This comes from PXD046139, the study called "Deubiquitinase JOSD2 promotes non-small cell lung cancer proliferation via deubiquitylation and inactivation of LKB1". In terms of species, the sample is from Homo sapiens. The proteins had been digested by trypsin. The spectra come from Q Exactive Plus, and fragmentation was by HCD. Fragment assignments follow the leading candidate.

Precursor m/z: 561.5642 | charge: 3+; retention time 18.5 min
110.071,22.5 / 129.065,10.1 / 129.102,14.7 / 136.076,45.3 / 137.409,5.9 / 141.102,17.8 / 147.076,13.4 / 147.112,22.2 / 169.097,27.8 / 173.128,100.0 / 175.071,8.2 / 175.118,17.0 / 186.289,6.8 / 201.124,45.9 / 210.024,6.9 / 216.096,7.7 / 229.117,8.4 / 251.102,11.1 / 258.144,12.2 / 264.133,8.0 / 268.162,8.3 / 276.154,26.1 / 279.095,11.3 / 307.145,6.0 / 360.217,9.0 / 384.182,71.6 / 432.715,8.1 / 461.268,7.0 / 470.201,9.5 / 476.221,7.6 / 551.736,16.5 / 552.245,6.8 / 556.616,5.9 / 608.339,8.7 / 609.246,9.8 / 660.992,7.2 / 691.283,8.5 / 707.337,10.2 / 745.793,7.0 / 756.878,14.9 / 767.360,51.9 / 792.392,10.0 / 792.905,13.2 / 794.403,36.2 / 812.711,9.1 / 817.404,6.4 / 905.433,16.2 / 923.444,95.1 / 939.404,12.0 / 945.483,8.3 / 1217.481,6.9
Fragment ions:
175.118: y1
476.221: y3
307.145: y4^2
767.360: y6
384.182: y6^2
939.404: y8
470.201: y8^2
551.736: y9^2
1217.481: y10
609.246: y10^2
175.071: b2
745.793: b13-H2O^2
147.076: a2
110.071: immonium H
136.076: immonium Y
Suggested sequence: SSQYDYGDPGHWDR (prob. 0.99)
Modified residues: none | Calculated monoisotopic mass: 1681.6757 Da | Intensity explained: 33% | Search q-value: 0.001 | Observed mass: 1681.671 Da | Cleavage: one end was not made by the enzyme | Residues the ladder does not order: Q3-Y4, G7-D8, P9-G10, W12-D13